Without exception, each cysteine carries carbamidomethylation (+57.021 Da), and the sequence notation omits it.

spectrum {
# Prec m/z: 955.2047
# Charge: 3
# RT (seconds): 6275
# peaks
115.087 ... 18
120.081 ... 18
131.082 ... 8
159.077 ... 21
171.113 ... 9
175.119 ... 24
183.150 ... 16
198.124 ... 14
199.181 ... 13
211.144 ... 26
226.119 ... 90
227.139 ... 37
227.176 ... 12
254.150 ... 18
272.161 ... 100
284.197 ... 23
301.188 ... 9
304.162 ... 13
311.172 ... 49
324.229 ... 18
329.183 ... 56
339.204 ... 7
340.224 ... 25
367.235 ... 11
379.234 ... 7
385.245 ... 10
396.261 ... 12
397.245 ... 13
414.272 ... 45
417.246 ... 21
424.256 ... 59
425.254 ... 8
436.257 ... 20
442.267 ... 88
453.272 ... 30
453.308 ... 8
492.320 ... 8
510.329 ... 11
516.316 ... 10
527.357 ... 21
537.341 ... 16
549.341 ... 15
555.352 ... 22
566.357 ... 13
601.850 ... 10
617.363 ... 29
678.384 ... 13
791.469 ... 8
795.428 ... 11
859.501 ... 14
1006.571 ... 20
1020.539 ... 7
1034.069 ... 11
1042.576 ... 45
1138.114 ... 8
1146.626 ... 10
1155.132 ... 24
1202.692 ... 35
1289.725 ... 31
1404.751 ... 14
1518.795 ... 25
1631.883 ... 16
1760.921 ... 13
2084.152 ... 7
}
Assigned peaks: imm(F) = 120.081, a2 = 131.082, b2 = 159.077, int LG = 171.113, y1 = 175.119, int LP-28 = 183.150, int PQ-28 = 198.124, int IL-28 = 199.181, int LP = 211.144, int PQ = 226.119, int IL = 227.176, b3-18 = 254.150, b3 = 272.161, int ILG = 284.197, y2 = 304.162, int PLL = 324.229, int LPQ = 339.204, b4-18 = 367.235, b4 = 385.245, a5 = 414.272, y3 = 417.246, b5-18 = 424.256, int LPQP = 436.257, b5 = 442.267, int PLLE = 453.272, y4 = 516.316, a6 = 527.357, b6-18 = 537.341, int PQPLL = 549.341, b6 = 555.352, int PLLEL = 566.357, y9^2+ = 601.850, y5 = 617.363, int PQPLLE = 678.384, y6 = 859.501, y7 = 1006.571, y17-17^2+ = 1034.069, y17^2+ = 1042.576, y19-17^2+ = 1146.626, y19^2+ = 1155.132, y9 = 1202.692, y10 = 1289.725, y11 = 1404.751, y12 = 1518.795, y13 = 1631.883, y14 = 1760.921, y17 = 2084.152
Assignment: SAILGLPQPLLELNDSPVFK[+114.0429]TVLER - firm
Modified residues: a diglycine remnant of ubiquitin on K20; Chemical formula: C130H215N33O39; Intensity explained: 79%; Cleavages seen: 19 of 24; Source protein: Exportin-5 (XPO5, Q9HAV4); Residues: 811-835

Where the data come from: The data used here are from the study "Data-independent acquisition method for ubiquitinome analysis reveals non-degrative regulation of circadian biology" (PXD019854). Source organism: Homo sapiens. Proteins were subjected to digestion with trypsin. Spectra were recorded on Q Exactive using HCD fragmentation.